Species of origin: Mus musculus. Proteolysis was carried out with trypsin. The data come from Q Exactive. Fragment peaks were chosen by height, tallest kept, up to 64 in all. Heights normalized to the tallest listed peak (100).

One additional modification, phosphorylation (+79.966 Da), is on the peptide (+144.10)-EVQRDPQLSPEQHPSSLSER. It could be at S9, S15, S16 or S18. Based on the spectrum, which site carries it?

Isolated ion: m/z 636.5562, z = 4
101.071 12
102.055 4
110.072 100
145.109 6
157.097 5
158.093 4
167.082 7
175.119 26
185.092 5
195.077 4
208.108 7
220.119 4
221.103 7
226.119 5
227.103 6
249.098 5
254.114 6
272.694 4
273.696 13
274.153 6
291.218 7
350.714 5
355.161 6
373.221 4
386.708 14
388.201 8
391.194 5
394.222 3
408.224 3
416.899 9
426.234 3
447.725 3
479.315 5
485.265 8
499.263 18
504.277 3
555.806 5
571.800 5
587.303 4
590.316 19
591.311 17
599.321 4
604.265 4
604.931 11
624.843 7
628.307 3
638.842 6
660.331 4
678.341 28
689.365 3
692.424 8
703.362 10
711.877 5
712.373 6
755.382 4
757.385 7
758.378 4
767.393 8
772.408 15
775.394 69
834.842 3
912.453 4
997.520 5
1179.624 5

The modification is on S9: (+144.10)-EVQRDPQLS(+79.97)PEQHPSSLSER. Supporting ion data: y7++ at 388.201, y6 at 678.341 and y7 at 775.394. Fit: S9, not S15. y5 at 591.311, y6 at 678.341 and y7 at 775.394 will fit S9 but will not fit S16. On the basis of y5 at 591.311, y6 at 678.341 and y7 at 775.394, the site that fits is S9, not S18.

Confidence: 99%
Peak annotations: 101.071 = Q immonium; 102.055 = E immonium; 110.072 = H immonium; 145.109 = tag ion; 157.097 = int PS-CO; 158.093 = y1-NH3; 167.082 = int PS-H2O; 175.119 = y1; 185.092 = int PS; 226.119 = int PQ; 227.103 = int PE; 274.153 = b1; 355.161 = int PEQ; 373.221 = b2; 386.708 = b5++; 388.201 = y7++; 391.194 = y3; 447.725 = y8-H2O++; 499.263 = b7++; 504.277 = y4; 555.806 = b8++; 590.316 = b9-H3PO4++; 591.311 = y5; 638.842 = b10-H3PO4++; 660.331 = y6-H2O; 678.341 = y6; 703.362 = b11-H3PO4++; 755.382 = b5-NH3; 757.385 = y7-H2O; 767.393 = b12-H3PO4++; 772.408 = b5; 775.394 = y7; 912.453 = y8; 997.520 = b7; 1179.624 = b9-H3PO4